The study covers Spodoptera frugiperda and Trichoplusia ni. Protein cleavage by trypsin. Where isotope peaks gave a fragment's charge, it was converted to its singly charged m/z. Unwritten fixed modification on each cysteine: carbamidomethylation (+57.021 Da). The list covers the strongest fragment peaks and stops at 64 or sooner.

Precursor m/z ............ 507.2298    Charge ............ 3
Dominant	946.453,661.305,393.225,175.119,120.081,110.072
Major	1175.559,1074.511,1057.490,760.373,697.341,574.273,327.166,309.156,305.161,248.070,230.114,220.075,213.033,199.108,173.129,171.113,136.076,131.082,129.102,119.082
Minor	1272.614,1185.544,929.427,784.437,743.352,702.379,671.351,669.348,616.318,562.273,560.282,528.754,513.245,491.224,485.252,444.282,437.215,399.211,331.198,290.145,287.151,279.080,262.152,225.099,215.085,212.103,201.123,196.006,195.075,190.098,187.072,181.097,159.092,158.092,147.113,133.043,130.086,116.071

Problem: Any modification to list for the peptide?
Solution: No, nothing to report.

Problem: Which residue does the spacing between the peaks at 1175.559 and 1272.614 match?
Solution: Gap of 97.055 observed, consistent with residue mass 97.053 for proline (P).

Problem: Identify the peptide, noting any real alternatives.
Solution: SCPTQWVSHFDR
Confidence: 0.99

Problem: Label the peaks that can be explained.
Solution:
- 110.072: imm(H)
- 120.081: imm(F)
- 133.043: imm(C(cam))
- 158.092: y1-17
- 159.092: imm(W)
- 171.113: internal PT-28
- 175.119: y1
- 181.097: internal PT-18
- 199.108: internal PT
- 212.103: internal TQ-18
- 220.075: a2
- 225.099: internal SH
- 230.114: internal TQ
- 248.070: b2
- 290.145: y2
- 309.156: internal PTQ-18
- 327.166: internal PTQ
- 437.215: y3
- 513.245: internal PTQW
- 528.754: y8-18^2
- 574.273: y4
- 661.305: y5
- 743.352: y6-17
- 760.373: y6
- 929.427: y7-17
- 946.453: y7
- 1057.490: y8-17
- 1074.511: y8
- 1175.559: y9
- 1272.614: y10

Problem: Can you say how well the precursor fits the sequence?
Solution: By calculation the m/z is 507.2297, which means an error of +0.1 ppm.

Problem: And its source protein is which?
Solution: Cytochrome c oxidase assembly factor 6 homolog isoform X2 (LOC118281883, A0A9R0DNJ0, Spodoptera frugiperda), residues 48 to 59.

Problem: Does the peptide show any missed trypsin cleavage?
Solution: Count: 0.

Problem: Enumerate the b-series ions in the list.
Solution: b2.